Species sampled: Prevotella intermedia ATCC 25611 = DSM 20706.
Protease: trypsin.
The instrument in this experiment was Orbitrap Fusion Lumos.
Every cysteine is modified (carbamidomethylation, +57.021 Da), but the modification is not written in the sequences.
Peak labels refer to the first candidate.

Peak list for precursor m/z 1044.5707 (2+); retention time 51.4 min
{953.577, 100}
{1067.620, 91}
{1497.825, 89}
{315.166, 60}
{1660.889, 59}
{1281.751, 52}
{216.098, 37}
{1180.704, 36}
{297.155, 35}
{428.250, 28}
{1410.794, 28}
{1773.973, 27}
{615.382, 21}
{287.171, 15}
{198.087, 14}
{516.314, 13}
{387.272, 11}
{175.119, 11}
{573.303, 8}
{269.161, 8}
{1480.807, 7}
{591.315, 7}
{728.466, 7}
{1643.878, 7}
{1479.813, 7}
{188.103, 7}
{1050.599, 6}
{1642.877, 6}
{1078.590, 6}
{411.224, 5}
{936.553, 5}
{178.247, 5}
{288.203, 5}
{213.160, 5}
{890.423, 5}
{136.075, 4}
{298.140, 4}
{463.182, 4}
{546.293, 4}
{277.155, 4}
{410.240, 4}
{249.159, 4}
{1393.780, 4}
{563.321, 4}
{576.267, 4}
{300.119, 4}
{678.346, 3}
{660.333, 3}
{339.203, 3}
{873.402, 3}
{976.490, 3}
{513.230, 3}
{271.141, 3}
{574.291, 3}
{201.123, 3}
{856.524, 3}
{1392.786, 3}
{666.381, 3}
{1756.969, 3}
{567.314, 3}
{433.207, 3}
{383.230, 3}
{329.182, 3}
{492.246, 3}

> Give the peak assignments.
y1 +R = 175.119, y2 +L = 288.203, y3 +V = 387.272, y4 +E = 516.314, y5 +V = 615.382, y6 +I = 728.466, y7 +Q = 856.524, y8 +P = 953.577, y9 +N = 1067.620, y10 +I = 1180.704, y11 +T = 1281.751, y12 +E = 1410.794, y13 +S = 1497.825, y14 +Y = 1660.889, y15 +L = 1773.973, b2 +NT = 216.098, b3 +V = 315.166, b4 +L = 428.250, b5 +Y = 591.315, b6 +S = 678.346, y8-NH3 = 936.553, y9-NH3 = 1050.599, y12-H2O = 1392.786, y12-NH3 = 1393.780, y13-H2O = 1479.813, y13-NH3 = 1480.807, y14-H2O = 1642.877, b2-H2O = 198.087, b3-H2O = 297.155, b3-NH3 = 298.140, b4-H2O = 410.240, b4-NH3 = 411.224, b5-H2O = 573.303, b5-NH3 = 574.291, b6-H2O = 660.333, b8-H2O = 890.423, a2 = 188.103, a3 = 287.171, a5 = 563.321, internal TV = 201.123, internal VL = 213.160, internal LY-CO = 249.159, internal LY = 277.155, internal TIN = 329.182, internal PQI = 339.203, internal PQIVE = 567.314, internal PQIVEV = 666.381, Y immonium = 136.075, y14-H2O 13C = 1643.878

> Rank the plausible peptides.
NTVLYSETINPQIVEVLR
Certainty: almost certain